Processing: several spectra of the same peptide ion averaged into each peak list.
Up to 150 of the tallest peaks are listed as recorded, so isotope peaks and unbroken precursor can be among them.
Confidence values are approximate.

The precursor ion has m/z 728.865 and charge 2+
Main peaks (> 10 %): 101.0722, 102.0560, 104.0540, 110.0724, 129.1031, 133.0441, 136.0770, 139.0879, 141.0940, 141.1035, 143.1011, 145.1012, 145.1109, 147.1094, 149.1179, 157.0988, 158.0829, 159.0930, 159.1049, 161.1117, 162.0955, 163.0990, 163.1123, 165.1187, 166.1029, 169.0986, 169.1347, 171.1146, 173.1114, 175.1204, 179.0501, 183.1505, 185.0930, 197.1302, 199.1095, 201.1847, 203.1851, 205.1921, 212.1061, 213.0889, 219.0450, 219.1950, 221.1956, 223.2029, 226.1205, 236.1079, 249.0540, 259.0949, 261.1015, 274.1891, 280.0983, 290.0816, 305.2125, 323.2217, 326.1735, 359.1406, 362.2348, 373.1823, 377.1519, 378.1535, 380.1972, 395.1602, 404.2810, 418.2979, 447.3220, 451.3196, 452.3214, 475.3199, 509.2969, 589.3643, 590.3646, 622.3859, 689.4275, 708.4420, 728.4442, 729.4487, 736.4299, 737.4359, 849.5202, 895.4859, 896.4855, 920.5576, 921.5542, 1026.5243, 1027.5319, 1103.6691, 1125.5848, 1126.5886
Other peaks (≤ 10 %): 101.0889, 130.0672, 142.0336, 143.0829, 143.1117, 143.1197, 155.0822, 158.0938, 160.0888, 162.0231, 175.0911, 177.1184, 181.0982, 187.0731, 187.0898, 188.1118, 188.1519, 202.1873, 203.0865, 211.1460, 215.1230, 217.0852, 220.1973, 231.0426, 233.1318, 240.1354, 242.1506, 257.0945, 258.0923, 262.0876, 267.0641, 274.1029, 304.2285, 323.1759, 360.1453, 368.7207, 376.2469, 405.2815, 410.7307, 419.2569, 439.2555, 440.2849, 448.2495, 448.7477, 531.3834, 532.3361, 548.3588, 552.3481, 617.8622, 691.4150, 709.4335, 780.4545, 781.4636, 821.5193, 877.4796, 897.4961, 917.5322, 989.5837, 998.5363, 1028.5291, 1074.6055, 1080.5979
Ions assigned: 179.0501 y1 +C(cam), 280.0983 y2 +T, 377.1519 y3 +P, 362.2348 b1 +(itraq8)-G, 475.3199 b2 +I, 589.3643 b3 +N, 736.4299 b4 +F, 849.5202 b5 +I, 920.5576 b6 +A, 1080.5979 b7 +C(cam), 262.0876 y2-H2O, 359.1406 y3-H2O, 447.3220 a2, 708.4420 a4, 821.5193 a5, 133.0441 imm C(cam), 305.2125 cleaved tag, 360.1453 y3-H2O 13C, 378.1535 y3 13C, 590.3646 b3 13C, 709.4335 a4 13C, 737.4359 b4 13C, 921.5542 b6 13C
Rank 1: (itraq8)-GINFIAC(cam)PTC(cam)
Reliability: 99%
Modified residues: an iTRAQ 8-plex tag on the N-terminus, carbamidomethylation on C7 and carbamidomethylation on C10; Elemental formula: C56[13C]7H101N16[15N]O18S2; Theoretical neutral mass: 1455.7157 Da; Cleavages seen: 9 of 9; Protein: 4-hydroxy-3-methylbut-2-en-1-yl diphosphate synthase (flavodoxin) (ispG, P62620); Protein's organism: Escherichia coli; Stretches of unproven order: none

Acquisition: The sample under study is from Escherichia coli. The technique used to fragment the peptides was HCD.